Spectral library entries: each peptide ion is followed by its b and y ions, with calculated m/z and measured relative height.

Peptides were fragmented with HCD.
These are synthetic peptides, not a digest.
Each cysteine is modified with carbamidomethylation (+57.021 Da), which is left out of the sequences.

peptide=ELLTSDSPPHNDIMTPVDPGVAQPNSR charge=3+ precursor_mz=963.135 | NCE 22
243.1339   11.2% b(2)
356.2180   5.6% b(3)
457.2657   4.5% b(4)
463.2462   46.1% y(9) 2+
473.2467   30.3% y(4)
520.7596   14.6% y(10) 2+
601.3052   11.2% y(5)
618.8202   100.0% y(12) 2+
653.7991   3.4% b(12) 2+
659.3246   3.4% b(6)
669.3441   27.0% y(13) 2+
672.3423   27.0% y(6)
710.3412   11.2% b(13) 2+
734.8643   3.4% y(14) 2+
746.3567   5.6% b(7)
771.4108   3.4% y(7)
775.8614   12.4% b(14) 2+
826.3853   30.3% b(15) 2+
828.4323   5.6% y(8)
874.9116   4.5% b(16) 2+
924.4459   9.0% b(17) 2+
925.4850   70.8% y(9)
981.9593   16.9% b(18) 2+
1030.4857   1.1% b(19) 2+
1040.5120   23.6% y(10)
1058.9965   2.2% b(20) 2+
1071.5234   10.1% y(20) 2+
1108.5306   6.7% b(21) 2+
1115.0394   5.6% y(21) 2+
1139.5803   4.5% y(11)
1144.0492   3.4% b(22) 2+
1172.5530   2.2% y(22) 2+
1208.0785   5.6% b(23) 2+
1216.0690   6.7% y(23) 2+
1236.6332   42.7% y(12)
1266.5928   9.0% y(24) 2+
1306.5909   2.2% b(12)
1323.1349   3.4% y(25) 2+
1337.6808   6.7% y(13)
1419.6750   5.6% b(13)
1468.7213   2.2% y(14)
1550.7156   10.1% b(14)
1651.7632   21.4% b(15)
1847.8844   2.2% b(17)
1962.9114   5.6% b(18)

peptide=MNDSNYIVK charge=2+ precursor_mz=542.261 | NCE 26
147.1128   41.0% y(1)
246.0907   22.0% b(2)
246.1812   21.0% y(2)
359.2653   8.0% y(3)
361.1176   10.0% b(3)
476.7404   7.0% y(8) 2+
522.3286   4.0% y(4)
636.3715   9.0% y(5)
723.4036   35.0% y(6)
838.4305   98.0% y(7)
952.4734   100.0% y(8)

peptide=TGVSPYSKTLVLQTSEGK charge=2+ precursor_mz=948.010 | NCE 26
762.3992   50.0% y(7)
775.9249   100.0% y(14) 2+
819.4409   75.0% y(15) 2+
1075.5994   25.0% y(10)
1133.6201   25.0% b(11)

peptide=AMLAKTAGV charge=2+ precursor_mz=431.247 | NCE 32
118.0863   10.0% y(1)
175.1077   21.0% y(2)
203.0849   63.0% b(2)
246.1448   3.0% y(3)
316.1689   9.0% b(3)
330.2080   5.0% y(7) 2+
347.1925   15.0% y(4)
387.2061   3.0% b(4)
475.2875   55.0% y(5)
546.3246   100.0% y(6)
616.3487   4.0% b(6)
659.4086   88.0% y(7)
744.4073   2.0% b(8)
790.4492   3.0% y(8)